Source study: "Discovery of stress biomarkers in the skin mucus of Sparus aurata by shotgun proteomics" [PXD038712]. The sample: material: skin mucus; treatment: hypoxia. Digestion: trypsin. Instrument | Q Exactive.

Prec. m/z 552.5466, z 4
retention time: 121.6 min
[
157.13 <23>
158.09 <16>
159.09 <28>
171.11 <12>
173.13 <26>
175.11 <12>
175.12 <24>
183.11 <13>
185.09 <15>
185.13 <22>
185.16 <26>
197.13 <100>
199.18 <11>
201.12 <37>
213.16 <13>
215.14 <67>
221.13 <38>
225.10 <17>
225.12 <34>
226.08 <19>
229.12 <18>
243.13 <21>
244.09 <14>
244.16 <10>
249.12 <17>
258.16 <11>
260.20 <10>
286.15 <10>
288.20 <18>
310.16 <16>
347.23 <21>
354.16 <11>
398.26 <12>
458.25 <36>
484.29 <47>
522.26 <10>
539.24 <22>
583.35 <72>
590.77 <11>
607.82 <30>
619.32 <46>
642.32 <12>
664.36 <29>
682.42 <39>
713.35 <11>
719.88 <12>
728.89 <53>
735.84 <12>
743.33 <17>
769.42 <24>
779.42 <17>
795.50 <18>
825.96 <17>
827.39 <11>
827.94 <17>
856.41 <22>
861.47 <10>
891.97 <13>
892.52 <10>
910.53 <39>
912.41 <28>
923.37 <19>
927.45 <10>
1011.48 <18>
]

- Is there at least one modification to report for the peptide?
  No modification to report.

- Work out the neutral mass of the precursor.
  2206.157 Da. Working: subtract the proton mass 1.00728 from the m/z, then multiply by 4.

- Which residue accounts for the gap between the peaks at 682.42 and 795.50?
  The match is leucine or isoleucine (L/I): gap 113.08, residue mass 113.08.

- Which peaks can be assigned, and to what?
  260.20 -> y(2) +LK, 347.23 -> y(3) +S, 484.29 -> y(4) +H, 583.35 -> y(5) +V, 682.42 -> y(6) +V, 795.50 -> y(7) +L, 398.26 -> y(7)^2+, 910.53 -> y(8) +D, 769.42 -> y(13)^2+, 825.96 -> y(14)^2+ +L, 861.47 -> y(15)^2+ +A, 243.13 -> b(2) +EL, 892.52 -> y(8)-18, 225.12 -> b(2)-18, 354.16 -> b(3)-18, 539.24 -> b(5)-18, 215.14 -> a(2)

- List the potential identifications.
  ELENALERNEVDLVVHSLK
Estimated confidence: almost certain, 99%

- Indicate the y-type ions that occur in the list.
  y2, y3, y4, y5, y6, y7, y8, y13, y14 and y15.

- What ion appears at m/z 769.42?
  The ion observed at m/z 769.42 is y(13)^2+. It represents the last 13 residues (ERNEVDLVVHSLK), charge 2+.

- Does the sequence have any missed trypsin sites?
  The count is 1, after R8.